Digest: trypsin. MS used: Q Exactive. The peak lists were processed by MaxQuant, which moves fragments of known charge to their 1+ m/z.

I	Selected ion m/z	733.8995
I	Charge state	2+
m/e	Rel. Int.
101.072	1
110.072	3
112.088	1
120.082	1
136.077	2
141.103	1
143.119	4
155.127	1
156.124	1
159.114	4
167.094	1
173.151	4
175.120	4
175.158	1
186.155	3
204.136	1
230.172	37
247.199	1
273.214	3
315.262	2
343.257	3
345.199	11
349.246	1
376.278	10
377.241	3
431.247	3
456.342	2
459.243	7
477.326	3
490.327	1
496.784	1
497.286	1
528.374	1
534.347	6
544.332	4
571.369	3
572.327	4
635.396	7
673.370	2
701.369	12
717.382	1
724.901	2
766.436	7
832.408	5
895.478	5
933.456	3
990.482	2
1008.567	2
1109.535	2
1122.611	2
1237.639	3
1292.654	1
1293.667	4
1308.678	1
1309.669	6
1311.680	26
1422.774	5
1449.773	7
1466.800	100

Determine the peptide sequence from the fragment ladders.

Neutral precursor mass: 1465.784 Da, from m/z 733.8995 at charge 2+.

y ions read from the C-terminal end; the starting point is water plus a proton (19.018):
y1 376.278: +357.260 = K(+229.16)
y2 477.326: +101.048 = T
y3 534.347: +57.021 = G
y4 635.396: +101.049 = T
y5 766.436: +131.040 = M
y6 895.478: +129.042 = E
y7 1008.567: +113.089 = L/I
y8 1122.611: +114.044 = N
The last y ion falls 344.18 short of MH+, which corresponds to D with the terminal +229.16

Take a proton (1.007) as the start and read the b series from the N-terminus:
b1 345.199: +344.192 = D with the terminal +229.16
b2 459.243: +114.044 = N
b3 572.327: +113.084 = L/I
b4 701.369: +129.042 = E
b5 832.408: +131.039 = M
b6 933.456: +101.048 = T
b7 990.482: +57.026 = G
Remainder from the last b ion to MH+ minus water: 458.30 = a gap that fits K(+229.16) + T (order open)

The matching peptide is (+229.16)-DNLEMTGTK(+229.16); 1465.785 Da is its calculated mass. The ladders do not distinguish L from I.

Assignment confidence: 99%
Annotation: {"230.172": "cleaved tag", "345.199": "b_1", "376.278": "y_1", "431.247": "a_2", "459.243": "b_2", "477.326": "y_2", "534.347": "y_3", "544.332": "a_3", "572.327": "b_3", "635.396": "y_4", "701.369": "b_4", "724.901": "precursor-H2O 2+", "766.436": "y_5", "832.408": "b_5", "895.478": "y_6", "933.456": "b_6", "990.482": "b_7", "1008.567": "y_7", "1122.611": "y_8", "1466.800": "precursor"}